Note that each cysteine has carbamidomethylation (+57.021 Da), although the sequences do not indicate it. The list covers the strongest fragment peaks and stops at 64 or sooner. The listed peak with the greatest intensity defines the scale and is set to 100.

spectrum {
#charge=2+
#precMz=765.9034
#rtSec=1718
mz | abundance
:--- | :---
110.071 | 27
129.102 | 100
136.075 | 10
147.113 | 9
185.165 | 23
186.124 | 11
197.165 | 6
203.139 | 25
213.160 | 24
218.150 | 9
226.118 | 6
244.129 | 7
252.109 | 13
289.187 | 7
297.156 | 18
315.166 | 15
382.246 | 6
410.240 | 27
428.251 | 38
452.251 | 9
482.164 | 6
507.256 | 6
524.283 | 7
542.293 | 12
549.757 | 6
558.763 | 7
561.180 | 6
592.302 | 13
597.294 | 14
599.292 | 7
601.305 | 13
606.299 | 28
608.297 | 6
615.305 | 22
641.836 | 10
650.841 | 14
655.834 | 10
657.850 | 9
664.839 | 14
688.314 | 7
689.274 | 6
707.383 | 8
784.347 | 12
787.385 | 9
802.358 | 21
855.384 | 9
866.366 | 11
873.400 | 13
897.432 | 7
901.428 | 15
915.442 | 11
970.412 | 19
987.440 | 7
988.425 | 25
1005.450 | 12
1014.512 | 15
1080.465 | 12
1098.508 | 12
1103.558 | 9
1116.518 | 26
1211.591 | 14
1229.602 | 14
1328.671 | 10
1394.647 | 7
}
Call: EGKINSEDDKIVLA (99%)
Mods: none
Elemental formula: C65H111N17O25
Theoretical neutral mass: 1529.7937 Da
Error: -0.9 ppm
Cleavages seen: 8 of 13
Neutral mass: 1529.792 Da
Marked peaks: 203.14: y2; 1103.56: y10; 315.17: b3; 428.25: b4; 542.29: b5; 873.40: b8; 988.43: b9; 1116.52: b10; 558.76: b10++; 1229.60: b11; 615.31: b11++; 1328.67: b12; 664.84: b12++; 297.16: b3-H2O; 410.24: b4-H2O; 524.28: b5-H2O; 855.38: b8-H2O; 970.41: b9-H2O; 1098.51: b10-H2O; 549.76: b10-H2O++; 1211.59: b11-H2O; 606.30: b11-H2O++; 655.83: b12-H2O++; 185.17: int. IV-CO; 186.12: int. GK; 213.16: int. IV; 244.13: int. DK

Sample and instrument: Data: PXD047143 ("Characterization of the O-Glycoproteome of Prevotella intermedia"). Sample organism: Prevotella intermedia ATCC 25611 = DSM 20706. Sample conditions: strain: ATCC 25611. The digest was prepared with trypsin. Spectra from Orbitrap Fusion Lumos.